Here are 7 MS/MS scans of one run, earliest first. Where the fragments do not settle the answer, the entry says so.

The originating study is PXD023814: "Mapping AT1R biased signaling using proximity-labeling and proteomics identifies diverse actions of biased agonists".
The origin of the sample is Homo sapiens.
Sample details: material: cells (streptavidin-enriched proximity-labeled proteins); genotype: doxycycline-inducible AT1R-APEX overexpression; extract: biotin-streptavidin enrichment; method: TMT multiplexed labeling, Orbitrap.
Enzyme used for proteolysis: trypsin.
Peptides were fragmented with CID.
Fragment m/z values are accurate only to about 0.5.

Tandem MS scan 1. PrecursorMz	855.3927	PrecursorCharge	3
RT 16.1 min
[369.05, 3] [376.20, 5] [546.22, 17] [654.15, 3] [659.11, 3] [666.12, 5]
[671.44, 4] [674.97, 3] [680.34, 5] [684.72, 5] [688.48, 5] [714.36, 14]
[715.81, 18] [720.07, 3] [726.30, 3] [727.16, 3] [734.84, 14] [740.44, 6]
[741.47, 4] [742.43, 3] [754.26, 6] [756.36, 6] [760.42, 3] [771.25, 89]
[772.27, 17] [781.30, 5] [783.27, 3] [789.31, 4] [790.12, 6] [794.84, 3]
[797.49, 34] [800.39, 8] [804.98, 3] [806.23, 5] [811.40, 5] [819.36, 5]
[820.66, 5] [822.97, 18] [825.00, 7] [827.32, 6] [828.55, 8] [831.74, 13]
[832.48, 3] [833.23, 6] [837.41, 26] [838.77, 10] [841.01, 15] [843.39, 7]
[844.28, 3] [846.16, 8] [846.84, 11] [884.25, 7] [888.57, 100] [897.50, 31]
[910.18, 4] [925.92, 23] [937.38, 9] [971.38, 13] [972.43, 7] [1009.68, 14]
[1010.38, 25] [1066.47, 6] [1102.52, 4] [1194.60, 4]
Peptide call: (+229.16)-NSMHVDMADEAYSIGPAPSQQS
Assignment confidence: high
Alternatives: none found
Calculated monoisotopic mass: 2563.1522 Da
Error: +1.6 ppm
Cleavages seen: 6 of 21
Peaks accounted for:
[369.05, 3] [unknown] [376.20, 5] [unknown] [546.22, 17] [y5] [654.15, 3] [unknown] [659.11, 3] [unknown] [666.12, 5] [unknown]
[671.44, 4] [unknown] [674.97, 3] [unknown] [680.34, 5] [unknown] [684.72, 5] [unknown] [688.48, 5] [unknown] [714.36, 14] [y7]
[715.81, 18] [b11 2+] [720.07, 3] [unknown] [726.30, 3] [unknown] [727.16, 3] [unknown] [734.84, 14] [unknown] [740.44, 6] [unknown]
[741.47, 4] [unknown] [742.43, 3] [unknown] [754.26, 6] [y8-NH3] [756.36, 6] [unknown] [760.42, 3] [unknown] [771.25, 89] [y8]
[772.27, 17] [y8 isotope] [781.30, 5] [b5-NH3] [783.27, 3] [unknown] [789.31, 4] [unknown] [790.12, 6] [unknown] [794.84, 3] [unknown]
[797.49, 34] [b12 2+] [800.39, 8] [unknown] [804.98, 3] [unknown] [806.23, 5] [unknown] [811.40, 5] [unknown] [819.36, 5] [unknown]
[820.66, 5] [unknown] [822.97, 18] [unknown] [825.00, 7] [unknown] [827.32, 6] [unknown] [828.55, 8] [unknown] [831.74, 13] [b13-H2O 2+]
[832.48, 3] [unknown] [833.23, 6] [unknown] [837.41, 26] [unknown] [838.77, 10] [unknown] [841.01, 15] [b13 2+] [843.39, 7] [unknown]
[844.28, 3] [unknown] [846.16, 8] [unknown] [846.84, 11] [unknown] [884.25, 7] [y9] [888.57, 100] [b14-H2O 2+] [897.50, 31] [b14 2+]
[910.18, 4] [unknown] [925.92, 23] [b15 2+] [937.38, 9] [unknown] [971.38, 13] [y10] [972.43, 7] [y10 isotope] [1009.68, 14] [unknown]
[1010.38, 25] [b17 2+] [1066.47, 6] [unknown] [1102.52, 4] [unknown] [1194.60, 4] [unknown]

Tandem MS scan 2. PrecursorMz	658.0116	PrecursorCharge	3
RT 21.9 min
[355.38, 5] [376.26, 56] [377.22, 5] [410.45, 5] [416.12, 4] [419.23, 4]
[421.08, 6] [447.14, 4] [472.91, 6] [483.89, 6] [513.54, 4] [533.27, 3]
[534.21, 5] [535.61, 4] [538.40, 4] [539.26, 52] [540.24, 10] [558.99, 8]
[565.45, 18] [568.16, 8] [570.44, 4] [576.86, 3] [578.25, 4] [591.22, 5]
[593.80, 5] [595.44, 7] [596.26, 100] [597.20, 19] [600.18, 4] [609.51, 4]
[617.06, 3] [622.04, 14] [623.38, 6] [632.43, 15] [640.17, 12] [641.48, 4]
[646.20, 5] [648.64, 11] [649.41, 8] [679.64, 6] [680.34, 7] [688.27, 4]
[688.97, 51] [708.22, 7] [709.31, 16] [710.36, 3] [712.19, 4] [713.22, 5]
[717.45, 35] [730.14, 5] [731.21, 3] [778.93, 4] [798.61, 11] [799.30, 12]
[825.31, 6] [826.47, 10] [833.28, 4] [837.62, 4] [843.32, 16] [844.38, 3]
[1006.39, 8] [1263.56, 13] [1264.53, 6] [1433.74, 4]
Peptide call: TANEGGSLLYEQLGYK(+229.16)
Assignment confidence: very high
Alternatives: none found
Calculated monoisotopic mass: 1971.0152 Da
Error: -1.1 ppm
Cleavages seen: 10 of 15
Peaks accounted for:
[355.38, 5] [unknown] [376.26, 56] [y1] [377.22, 5] [y1 isotope] [410.45, 5] [unknown] [416.12, 4] [b4] [419.23, 4] [y5 2+]
[421.08, 6] [unknown] [447.14, 4] [unknown] [472.91, 6] [unknown] [483.89, 6] [unknown] [513.54, 4] [unknown] [533.27, 3] [unknown]
[534.21, 5] [unknown] [535.61, 4] [unknown] [538.40, 4] [unknown] [539.26, 52] [y2] [540.24, 10] [y2 isotope] [558.99, 8] [unknown]
[565.45, 18] [y7 2+] [568.16, 8] [b11 2+] [570.44, 4] [unknown] [576.86, 3] [unknown] [578.25, 4] [y3-H2O] [591.22, 5] [unknown]
[593.80, 5] [unknown] [595.44, 7] [unknown] [596.26, 100] [y3] [597.20, 19] [y3 isotope] [600.18, 4] [b7-NH3] [609.51, 4] [unknown]
[617.06, 3] [b7] [622.04, 14] [y8 2+] [623.38, 6] [unknown] [632.43, 15] [b12 2+] [640.17, 12] [unknown] [641.48, 4] [unknown]
[646.20, 5] [unknown] [648.64, 11] [unknown] [649.41, 8] [unknown] [679.64, 6] [unknown] [680.34, 7] [unknown] [688.27, 4] [unknown]
[688.97, 51] [b13 2+] [708.22, 7] [b14-H2O 2+] [709.31, 16] [y4] [710.36, 3] [y4 isotope] [712.19, 4] [unknown] [713.22, 5] [unknown]
[717.45, 35] [b14 2+] [730.14, 5] [b8] [731.21, 3] [b8 isotope] [778.93, 4] [y12 2+] [798.61, 11] [unknown] [799.30, 12] [b15 2+]
[825.31, 6] [b9-H2O] [826.47, 10] [unknown] [833.28, 4] [unknown] [837.62, 4] [unknown] [843.32, 16] [b9 or y13 2+] [844.38, 3] [unknown]
[1006.39, 8] [b10] [1263.56, 13] [b12] [1264.53, 6] [b12 isotope] [1433.74, 4] [b14]

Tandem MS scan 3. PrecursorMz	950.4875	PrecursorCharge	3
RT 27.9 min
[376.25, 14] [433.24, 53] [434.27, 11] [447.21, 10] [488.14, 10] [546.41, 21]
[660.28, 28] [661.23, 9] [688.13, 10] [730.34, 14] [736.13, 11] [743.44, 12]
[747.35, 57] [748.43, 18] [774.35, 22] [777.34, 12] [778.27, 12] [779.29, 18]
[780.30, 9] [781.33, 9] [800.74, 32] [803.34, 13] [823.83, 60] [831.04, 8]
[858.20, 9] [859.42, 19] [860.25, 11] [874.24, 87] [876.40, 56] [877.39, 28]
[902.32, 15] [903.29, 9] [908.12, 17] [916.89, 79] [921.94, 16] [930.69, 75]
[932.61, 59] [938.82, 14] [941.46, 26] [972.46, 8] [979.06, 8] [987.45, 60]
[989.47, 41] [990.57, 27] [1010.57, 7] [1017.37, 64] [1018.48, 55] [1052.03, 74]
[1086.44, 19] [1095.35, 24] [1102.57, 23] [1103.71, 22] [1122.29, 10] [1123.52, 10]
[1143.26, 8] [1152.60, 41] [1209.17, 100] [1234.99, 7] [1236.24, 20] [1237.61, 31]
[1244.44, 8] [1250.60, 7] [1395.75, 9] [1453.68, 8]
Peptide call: (+229.16)-SHYADVDPENQN(+0.98)FLLESNLGK(+229.16)
Assignment confidence: low
Alternatives: (+229.16)-SHYADVDPEN(+0.98)QNFLLESNLGK(+229.16) - very low; (+229.16)-SHYADVDPENQ(+0.98)NFLLESNLGK(+229.16) - very low
Peaks accounted for for the first candidate:
[376.25, 14] [y1] [433.24, 53] [y2] [434.27, 11] [y2 isotope] [447.21, 10] [unknown] [488.14, 10] [unknown] [546.41, 21] [y3]
[660.28, 28] [y4 or a4] [661.23, 9] [unknown] [688.13, 10] [b4] [730.34, 14] [y5-NH3] [736.13, 11] [unknown] [743.44, 12] [b11 2+]
[747.35, 57] [y5] [748.43, 18] [y5 isotope] [774.35, 22] [unknown] [777.34, 12] [unknown] [778.27, 12] [unknown] [779.29, 18] [unknown]
[780.30, 9] [unknown] [781.33, 9] [unknown] [800.74, 32] [b12 2+] [803.34, 13] [b5] [823.83, 60] [unknown] [831.04, 8] [unknown]
[858.20, 9] [unknown] [859.42, 19] [y6-NH3 or y13-H2O 2+] [860.25, 11] [unknown] [874.24, 87] [b13 2+] [876.40, 56] [y6] [877.39, 28] [y6 isotope]
[902.32, 15] [b6] [903.29, 9] [b6 isotope] [908.12, 17] [y14-H2O 2+] [916.89, 79] [y14 2+] [921.94, 16] [b14-H2O 2+] [930.69, 75] [b14 2+]
[932.61, 59] [unknown] [938.82, 14] [unknown] [941.46, 26] [unknown] [972.46, 8] [y7-NH3] [979.06, 8] [unknown] [987.45, 60] [b15 2+]
[989.47, 41] [y7] [990.57, 27] [y7 isotope] [1010.57, 7] [unknown] [1017.37, 64] [b7] [1018.48, 55] [unknown] [1052.03, 74] [b16 2+]
[1086.44, 19] [a8 or b17-H2O 2+] [1095.35, 24] [b17 2+] [1102.57, 23] [y8] [1103.71, 22] [unknown] [1122.29, 10] [unknown] [1123.52, 10] [unknown]
[1143.26, 8] [unknown] [1152.60, 41] [b18 2+] [1209.17, 100] [b19 2+] [1234.99, 7] [unknown] [1236.24, 20] [unknown] [1237.61, 31] [b20 2+]
[1244.44, 8] [unknown] [1250.60, 7] [unknown] [1395.75, 9] [unknown] [1453.68, 8] [unknown]

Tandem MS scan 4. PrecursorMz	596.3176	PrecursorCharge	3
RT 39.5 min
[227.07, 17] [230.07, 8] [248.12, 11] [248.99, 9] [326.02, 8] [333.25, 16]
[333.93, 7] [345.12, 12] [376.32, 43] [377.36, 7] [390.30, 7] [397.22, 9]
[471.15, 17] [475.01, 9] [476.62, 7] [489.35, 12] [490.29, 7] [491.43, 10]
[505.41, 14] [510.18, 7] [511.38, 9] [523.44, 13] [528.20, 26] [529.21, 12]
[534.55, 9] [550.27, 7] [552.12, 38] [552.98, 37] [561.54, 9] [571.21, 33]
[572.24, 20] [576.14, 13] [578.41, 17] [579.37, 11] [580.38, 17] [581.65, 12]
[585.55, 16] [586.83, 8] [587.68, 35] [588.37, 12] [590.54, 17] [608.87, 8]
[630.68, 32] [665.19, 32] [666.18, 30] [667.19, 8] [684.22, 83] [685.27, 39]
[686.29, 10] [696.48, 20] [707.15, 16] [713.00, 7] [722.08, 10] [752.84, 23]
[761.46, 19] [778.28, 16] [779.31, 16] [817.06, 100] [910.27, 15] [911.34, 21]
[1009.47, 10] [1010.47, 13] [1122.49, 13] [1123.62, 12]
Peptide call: (+229.16)-DPELPEVIHMLQH
Assignment confidence: very high
Alternatives: none found
Calculated monoisotopic mass: 1785.9286 Da
Error: +1.3 ppm
Cleavages seen: 9 of 12
Peaks accounted for:
[227.07, 17] [unknown] [230.07, 8] [unknown] [248.12, 11] [unknown] [248.99, 9] [unknown] [326.02, 8] [unknown] [333.25, 16] [y5 2+]
[333.93, 7] [unknown] [345.12, 12] [b1] [376.32, 43] [unknown] [377.36, 7] [unknown] [390.30, 7] [unknown] [397.22, 9] [y3]
[471.15, 17] [unknown] [475.01, 9] [unknown] [476.62, 7] [unknown] [489.35, 12] [unknown] [490.29, 7] [unknown] [491.43, 10] [unknown]
[505.41, 14] [b7 2+] [510.18, 7] [y4-H2O] [511.38, 9] [unknown] [523.44, 13] [unknown] [528.20, 26] [y4] [529.21, 12] [unknown]
[534.55, 9] [unknown] [550.27, 7] [unknown] [552.12, 38] [y9 2+] [552.98, 37] [unknown] [561.54, 9] [unknown] [571.21, 33] [b3]
[572.24, 20] [unknown] [576.14, 13] [unknown] [578.41, 17] [unknown] [579.37, 11] [unknown] [580.38, 17] [unknown] [581.65, 12] [unknown]
[585.55, 16] [unknown] [586.83, 8] [unknown] [587.68, 35] [unknown] [588.37, 12] [unknown] [590.54, 17] [p-H2O 3+] [608.87, 8] [y10 2+]
[630.68, 32] [b9 2+] [665.19, 32] [y5] [666.18, 30] [unknown] [667.19, 8] [unknown] [684.22, 83] [b4] [685.27, 39] [b4 isotope]
[686.29, 10] [unknown] [696.48, 20] [unknown] [707.15, 16] [unknown] [713.00, 7] [y12-H2O 2+] [722.08, 10] [y12 2+] [752.84, 23] [b11 2+]
[761.46, 19] [unknown] [778.28, 16] [y6] [779.31, 16] [unknown] [817.06, 100] [unknown] [910.27, 15] [b6] [911.34, 21] [unknown]
[1009.47, 10] [b7] [1010.47, 13] [unknown] [1122.49, 13] [b8] [1123.62, 12] [unknown]

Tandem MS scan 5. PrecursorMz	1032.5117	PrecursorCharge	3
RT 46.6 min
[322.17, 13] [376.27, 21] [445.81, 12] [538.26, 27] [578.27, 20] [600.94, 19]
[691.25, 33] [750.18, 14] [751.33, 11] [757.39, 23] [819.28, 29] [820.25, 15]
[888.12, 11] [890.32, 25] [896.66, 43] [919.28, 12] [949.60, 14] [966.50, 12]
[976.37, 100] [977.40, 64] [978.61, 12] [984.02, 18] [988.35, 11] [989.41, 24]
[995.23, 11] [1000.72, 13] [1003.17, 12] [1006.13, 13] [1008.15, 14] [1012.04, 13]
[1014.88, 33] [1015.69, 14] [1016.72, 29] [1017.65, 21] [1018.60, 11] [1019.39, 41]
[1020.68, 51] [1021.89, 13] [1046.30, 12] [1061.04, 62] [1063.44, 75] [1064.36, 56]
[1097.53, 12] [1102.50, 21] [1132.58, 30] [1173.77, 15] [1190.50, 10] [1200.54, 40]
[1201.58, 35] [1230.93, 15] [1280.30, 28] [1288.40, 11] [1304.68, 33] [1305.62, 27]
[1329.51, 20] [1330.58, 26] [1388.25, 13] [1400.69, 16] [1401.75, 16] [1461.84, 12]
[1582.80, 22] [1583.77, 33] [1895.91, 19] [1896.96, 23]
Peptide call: (+229.16)-AYNLQAELGDYDLAEHSPELVSEFR
Assignment confidence: very high
Alternatives: none found
Calculated monoisotopic mass: 3094.5086 Da
Error: +1.5 ppm
Cleavages seen: 16 of 24
Peaks accounted for:
[322.17, 13] [y2] [376.27, 21] [unknown] [445.81, 12] [b6 2+] [538.26, 27] [y4] [578.27, 20] [b3] [600.94, 19] [y10 2+]
[691.25, 33] [b4] [750.18, 14] [y6] [751.33, 11] [unknown] [757.39, 23] [y13 2+] [819.28, 29] [b5] [820.25, 15] [b5 isotope]
[888.12, 11] [unknown] [890.32, 25] [b6] [896.66, 43] [y15 2+] [919.28, 12] [unknown] [949.60, 14] [unknown] [966.50, 12] [unknown]
[976.37, 100] [y8] [977.40, 64] [y8 isotope] [978.61, 12] [unknown] [984.02, 18] [unknown] [988.35, 11] [unknown] [989.41, 24] [unknown]
[995.23, 11] [unknown] [1000.72, 13] [unknown] [1003.17, 12] [unknown] [1006.13, 13] [unknown] [1008.15, 14] [b16-H2O 2+] [1012.04, 13] [unknown]
[1014.88, 33] [unknown] [1015.69, 14] [unknown] [1016.72, 29] [b16 2+] [1017.65, 21] [unknown] [1018.60, 11] [unknown] [1019.39, 41] [b7]
[1020.68, 51] [unknown] [1021.89, 13] [unknown] [1046.30, 12] [unknown] [1061.04, 62] [unknown] [1063.44, 75] [y9] [1064.36, 56] [y9 isotope]
[1097.53, 12] [unknown] [1102.50, 21] [unknown] [1132.58, 30] [b8] [1173.77, 15] [b19 2+] [1190.50, 10] [unknown] [1200.54, 40] [y10]
[1201.58, 35] [y10 isotope] [1230.93, 15] [unknown] [1280.30, 28] [unknown] [1288.40, 11] [unknown] [1304.68, 33] [b10] [1305.62, 27] [b10 isotope]
[1329.51, 20] [y11] [1330.58, 26] [unknown] [1388.25, 13] [unknown] [1400.69, 16] [y12] [1401.75, 16] [y12 isotope] [1461.84, 12] [unknown]
[1582.80, 22] [b12] [1583.77, 33] [unknown] [1895.91, 19] [b15] [1896.96, 23] [b15 isotope]

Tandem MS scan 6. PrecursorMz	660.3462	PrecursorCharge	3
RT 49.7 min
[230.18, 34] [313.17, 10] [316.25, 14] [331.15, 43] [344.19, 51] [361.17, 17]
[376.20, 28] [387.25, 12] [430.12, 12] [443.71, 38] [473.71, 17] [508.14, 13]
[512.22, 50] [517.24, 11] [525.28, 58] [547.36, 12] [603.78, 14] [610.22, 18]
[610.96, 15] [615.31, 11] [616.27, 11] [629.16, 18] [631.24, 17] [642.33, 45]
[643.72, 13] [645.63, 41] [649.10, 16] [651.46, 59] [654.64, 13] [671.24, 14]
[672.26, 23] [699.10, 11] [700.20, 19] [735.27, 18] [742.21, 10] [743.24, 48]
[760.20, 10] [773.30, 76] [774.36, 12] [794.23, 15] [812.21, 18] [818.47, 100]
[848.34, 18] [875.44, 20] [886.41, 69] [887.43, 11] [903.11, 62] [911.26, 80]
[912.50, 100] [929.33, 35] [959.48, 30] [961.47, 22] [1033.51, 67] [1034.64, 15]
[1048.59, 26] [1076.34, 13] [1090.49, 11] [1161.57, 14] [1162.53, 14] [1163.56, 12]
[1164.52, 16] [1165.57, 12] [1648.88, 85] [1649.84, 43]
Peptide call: (+229.16)-NPAFNLFWAGWDRR
Assignment confidence: very high
Alternatives: none found
Calculated monoisotopic mass: 1978.0165 Da
Error: +0.1 ppm
Cleavages seen: 9 of 13
Peaks accounted for:
[230.18, 34] [unknown] [313.17, 10] [y2-H2O] [316.25, 14] [a1 or y7 3+] [331.15, 43] [y2] [344.19, 51] [b1] [361.17, 17] [unknown]
[376.20, 28] [unknown] [387.25, 12] [b5 2+] [430.12, 12] [unknown] [443.71, 38] [b6 2+] [473.71, 17] [y7 2+] [508.14, 13] [unknown]
[512.22, 50] [b3] [517.24, 11] [b7 2+] [525.28, 58] [unknown] [547.36, 12] [y8 2+] [603.78, 14] [y9 2+] [610.22, 18] [b8 2+]
[610.96, 15] [unknown] [615.31, 11] [y4-NH3] [616.27, 11] [unknown] [629.16, 18] [unknown] [631.24, 17] [unknown] [642.33, 45] [unknown]
[643.72, 13] [unknown] [645.63, 41] [b9 2+] [649.10, 16] [unknown] [651.46, 59] [unknown] [654.64, 13] [p-H2O 3+] [671.24, 14] [y5-H2O]
[672.26, 23] [y5-NH3] [699.10, 11] [unknown] [700.20, 19] [unknown] [735.27, 18] [unknown] [742.21, 10] [unknown] [743.24, 48] [unknown]
[760.20, 10] [y6] [773.30, 76] [b5] [774.36, 12] [b5 isotope] [794.23, 15] [unknown] [812.21, 18] [unknown] [818.47, 100] [y13 2+]
[848.34, 18] [unknown] [875.44, 20] [unknown] [886.41, 69] [b6] [887.43, 11] [b6 isotope] [903.11, 62] [b13 2+] [911.26, 80] [unknown]
[912.50, 100] [unknown] [929.33, 35] [unknown] [959.48, 30] [unknown] [961.47, 22] [unknown] [1033.51, 67] [b7] [1034.64, 15] [b7 isotope]
[1048.59, 26] [unknown] [1076.34, 13] [unknown] [1090.49, 11] [unknown] [1161.57, 14] [unknown] [1162.53, 14] [unknown] [1163.56, 12] [unknown]
[1164.52, 16] [unknown] [1165.57, 12] [unknown] [1648.88, 85] [b12] [1649.84, 43] [b12 isotope]

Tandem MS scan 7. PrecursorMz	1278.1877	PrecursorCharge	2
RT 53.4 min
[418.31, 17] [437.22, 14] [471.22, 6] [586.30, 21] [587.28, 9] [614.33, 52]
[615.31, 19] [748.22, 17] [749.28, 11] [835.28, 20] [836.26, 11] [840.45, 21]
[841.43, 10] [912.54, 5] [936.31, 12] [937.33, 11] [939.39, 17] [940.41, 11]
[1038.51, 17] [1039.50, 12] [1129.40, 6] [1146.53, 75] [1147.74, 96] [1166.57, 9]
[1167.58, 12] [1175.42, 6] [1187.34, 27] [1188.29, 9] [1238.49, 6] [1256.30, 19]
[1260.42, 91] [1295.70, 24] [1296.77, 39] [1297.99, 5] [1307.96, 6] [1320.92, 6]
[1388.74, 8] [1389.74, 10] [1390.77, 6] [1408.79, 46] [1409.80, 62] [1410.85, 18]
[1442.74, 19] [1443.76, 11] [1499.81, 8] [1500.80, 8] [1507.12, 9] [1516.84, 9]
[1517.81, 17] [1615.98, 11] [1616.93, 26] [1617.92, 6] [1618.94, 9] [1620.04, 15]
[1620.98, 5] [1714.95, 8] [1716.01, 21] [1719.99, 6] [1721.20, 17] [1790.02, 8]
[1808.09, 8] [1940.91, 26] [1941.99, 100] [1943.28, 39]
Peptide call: (+229.16)-STPVPEVVQELPLTSPVDDFR selected as M+1
Assignment confidence: high
Alternatives: none found
Calculated monoisotopic mass: 2553.3529 Da
Cleavages seen: 12 of 20
Peaks accounted for:
[418.31, 17] [b2] [437.22, 14] [y3] [471.22, 6] [unknown] [586.30, 21] [a4] [587.28, 9] [unknown] [614.33, 52] [b4]
[615.31, 19] [b4 isotope] [748.22, 17] [y6] [749.28, 11] [unknown] [835.28, 20] [y7] [836.26, 11] [y7 isotope] [840.45, 21] [b6]
[841.43, 10] [b6 isotope] [912.54, 5] [unknown] [936.31, 12] [y8] [937.33, 11] [unknown] [939.39, 17] [b7] [940.41, 11] [b7 isotope]
[1038.51, 17] [b8] [1039.50, 12] [b8 isotope] [1129.40, 6] [y10-NH3] [1146.53, 75] [y10] [1147.74, 96] [unknown] [1166.57, 9] [b9]
[1167.58, 12] [unknown] [1175.42, 6] [unknown] [1187.34, 27] [unknown] [1188.29, 9] [unknown] [1238.49, 6] [unknown] [1256.30, 19] [unknown]
[1260.42, 91] [unknown] [1295.70, 24] [b10] [1296.77, 39] [unknown] [1297.99, 5] [unknown] [1307.96, 6] [unknown] [1320.92, 6] [unknown]
[1388.74, 8] [y12] [1389.74, 10] [unknown] [1390.77, 6] [unknown] [1408.79, 46] [b11] [1409.80, 62] [unknown] [1410.85, 18] [unknown]
[1442.74, 19] [unknown] [1443.76, 11] [unknown] [1499.81, 8] [y13-NH3] [1500.80, 8] [y13-NH3 isotope] [1507.12, 9] [unknown] [1516.84, 9] [y13]
[1517.81, 17] [unknown] [1615.98, 11] [y14] [1616.93, 26] [unknown] [1617.92, 6] [unknown] [1618.94, 9] [b13] [1620.04, 15] [unknown]
[1620.98, 5] [unknown] [1714.95, 8] [y15] [1716.01, 21] [unknown] [1719.99, 6] [b14] [1721.20, 17] [unknown] [1790.02, 8] [b15-NH3]
[1808.09, 8] [unknown] [1940.91, 26] [y17] [1941.99, 100] [unknown] [1943.28, 39] [unknown]